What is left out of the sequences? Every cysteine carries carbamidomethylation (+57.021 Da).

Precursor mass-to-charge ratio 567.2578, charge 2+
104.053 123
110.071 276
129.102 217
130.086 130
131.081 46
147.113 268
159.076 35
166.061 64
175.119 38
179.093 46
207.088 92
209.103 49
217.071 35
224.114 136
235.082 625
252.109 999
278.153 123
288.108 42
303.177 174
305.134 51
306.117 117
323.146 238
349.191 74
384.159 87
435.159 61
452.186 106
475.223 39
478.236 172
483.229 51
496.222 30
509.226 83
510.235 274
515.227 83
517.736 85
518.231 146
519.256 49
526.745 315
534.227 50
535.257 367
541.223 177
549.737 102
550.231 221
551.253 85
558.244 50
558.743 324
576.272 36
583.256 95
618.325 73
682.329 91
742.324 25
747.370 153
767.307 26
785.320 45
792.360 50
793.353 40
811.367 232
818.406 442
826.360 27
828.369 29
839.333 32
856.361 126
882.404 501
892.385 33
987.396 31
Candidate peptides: {"NHAEVSM[Oxidation]AMK": "99%"}
Modifications: oxidation on M7 | Molecular formula: C45H76N14O16S2 | Monoisotopic mass: 1132.5005 Da | Intensity explained: 77% | Cleavages seen: 9 of 9 | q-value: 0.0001 | Source protein: oligopeptidase A (AXG93_4079s1310, A0A176VT97) | Protein positions: 403-412 | Species: Marchantia polymorpha | Observed mass: 1132.501 Da
What each peak is: 104.053 = Imm-M, 110.071 = Imm-H, 129.102 = y1-H2O, 130.086 = y1-NH3, 147.113 = y1, 209.103 = int HA, 224.114 = a2, 235.082 = b2-NH3, 252.109 = b2, 278.153 = y2, 305.134 = b3-H2O, 306.117 = b3-NH3, 323.146 = b3, 349.191 = y3, 384.159 = b7-H2O²⁺, 435.159 = b4-NH3, 452.186 = b4, 478.236 = y9-CH4SO²⁺, 496.222 = y4, 510.235 = y9²⁺, 519.256 = y5-CH4SO, 534.227 = b5-NH3, 535.257 = p-CH4SO²⁺, 551.253 = b5, 558.743 = p-NH3²⁺, 583.256 = y5, 618.325 = y6-CH4SO, 682.329 = y6, 747.370 = y7-CH4SO, 767.307 = b7-H2O, 785.320 = b7, 792.360 = b8-CH4SO, 793.353 = y7-H2O, 811.367 = y7, 818.406 = y8-CH4SO, 828.369 = a8, 839.333 = b8-NH3, 856.361 = b8, 882.404 = y8, 987.396 = b9

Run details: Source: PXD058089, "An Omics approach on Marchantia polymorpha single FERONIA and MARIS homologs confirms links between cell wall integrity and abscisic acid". Sample organism: Marchantia polymorpha. Protein digestion was performed with trypsin. MS2 spectra: HCD, acquired on Q Exactive Plus.